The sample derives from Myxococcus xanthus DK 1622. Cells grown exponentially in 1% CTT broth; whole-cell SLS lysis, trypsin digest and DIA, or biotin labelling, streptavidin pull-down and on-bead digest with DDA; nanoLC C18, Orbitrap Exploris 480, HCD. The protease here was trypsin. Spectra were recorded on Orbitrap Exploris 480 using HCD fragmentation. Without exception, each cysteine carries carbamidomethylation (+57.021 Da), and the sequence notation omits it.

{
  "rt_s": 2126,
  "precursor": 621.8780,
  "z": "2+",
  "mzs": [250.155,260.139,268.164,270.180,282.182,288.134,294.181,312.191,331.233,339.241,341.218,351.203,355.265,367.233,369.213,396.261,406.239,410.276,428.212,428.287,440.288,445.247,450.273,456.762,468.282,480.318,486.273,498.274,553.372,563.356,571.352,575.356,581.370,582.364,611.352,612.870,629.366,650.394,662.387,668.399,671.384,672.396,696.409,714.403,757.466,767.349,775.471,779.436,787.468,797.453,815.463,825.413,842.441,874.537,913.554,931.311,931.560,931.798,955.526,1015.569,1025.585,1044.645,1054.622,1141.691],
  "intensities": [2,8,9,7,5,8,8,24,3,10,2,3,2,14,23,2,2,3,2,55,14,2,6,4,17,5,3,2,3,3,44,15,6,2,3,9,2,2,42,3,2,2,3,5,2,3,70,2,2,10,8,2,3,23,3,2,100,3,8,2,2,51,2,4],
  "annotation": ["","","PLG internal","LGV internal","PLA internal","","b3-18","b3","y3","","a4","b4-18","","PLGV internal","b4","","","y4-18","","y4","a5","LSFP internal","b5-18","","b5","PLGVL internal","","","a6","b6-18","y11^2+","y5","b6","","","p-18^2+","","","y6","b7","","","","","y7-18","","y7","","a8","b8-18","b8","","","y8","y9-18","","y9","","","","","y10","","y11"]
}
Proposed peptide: TPLGVLSFPLAK
Confidence: fair
Not ruled out: TPIGVLSFPLAK - speculative
Measured neutral mass: 1241.741 Da